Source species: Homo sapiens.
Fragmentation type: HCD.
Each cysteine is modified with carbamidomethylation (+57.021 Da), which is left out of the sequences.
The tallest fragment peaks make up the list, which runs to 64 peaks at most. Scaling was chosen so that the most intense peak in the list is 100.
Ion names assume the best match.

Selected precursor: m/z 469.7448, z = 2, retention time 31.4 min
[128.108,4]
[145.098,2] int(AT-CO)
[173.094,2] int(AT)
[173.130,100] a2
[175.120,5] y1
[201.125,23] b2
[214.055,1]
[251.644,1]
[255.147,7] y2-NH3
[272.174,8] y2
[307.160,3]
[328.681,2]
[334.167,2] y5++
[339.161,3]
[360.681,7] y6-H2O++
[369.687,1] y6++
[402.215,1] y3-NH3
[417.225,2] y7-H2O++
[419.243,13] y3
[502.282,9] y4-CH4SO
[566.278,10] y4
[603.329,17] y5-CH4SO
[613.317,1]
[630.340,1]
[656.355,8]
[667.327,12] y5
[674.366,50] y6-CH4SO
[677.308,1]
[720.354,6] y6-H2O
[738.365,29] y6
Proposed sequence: SLATM[+15.9949]FPR
Posterior probability: 99%
Modifications: oxidation on M5; Calculated mass: 937.4691 Da; Precursor mass error: +6.3 ppm; Stretches of unproven order: S1-L2